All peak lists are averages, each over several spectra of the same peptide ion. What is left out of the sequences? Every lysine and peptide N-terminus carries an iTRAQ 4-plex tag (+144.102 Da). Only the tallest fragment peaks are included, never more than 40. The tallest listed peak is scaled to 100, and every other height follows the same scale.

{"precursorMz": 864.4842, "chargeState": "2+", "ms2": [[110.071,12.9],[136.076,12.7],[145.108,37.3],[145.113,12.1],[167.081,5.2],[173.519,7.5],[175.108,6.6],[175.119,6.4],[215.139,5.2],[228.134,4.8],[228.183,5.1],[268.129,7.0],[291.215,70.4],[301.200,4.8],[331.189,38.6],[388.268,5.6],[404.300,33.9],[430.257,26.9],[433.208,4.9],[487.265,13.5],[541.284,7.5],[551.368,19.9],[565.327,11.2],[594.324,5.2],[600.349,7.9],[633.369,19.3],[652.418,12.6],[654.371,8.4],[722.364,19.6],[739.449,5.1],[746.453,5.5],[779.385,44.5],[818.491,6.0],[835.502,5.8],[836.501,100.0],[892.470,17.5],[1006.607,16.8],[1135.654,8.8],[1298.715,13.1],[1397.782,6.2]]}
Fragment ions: 291.215 y(1); 404.300 y(2); 551.368 y(3); 652.418 y(4); 739.449 y(5); 836.501 y(6); 1006.607 y(8); 1135.654 y(9); 1298.715 y(10); 1397.782 y(11); 331.189 b(1); 430.257 b(2); 722.364 b(4); 779.385 b(5); 892.470 b(6); 818.491 y(6)-H2O; 565.327 a(3); 433.208 internal PSTF; 136.076 Y immonium; 145.108 intact tag
Peptide: WVYEGIPSTFIK (prob. 99%)
Mods: only the fixed ones
Calculated mass: 1726.9538 Da
Backbone bonds with an ion: 11 of 11

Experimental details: The sample comes from Plasmodium falciparum. The peptide ions were fragmented by HCD.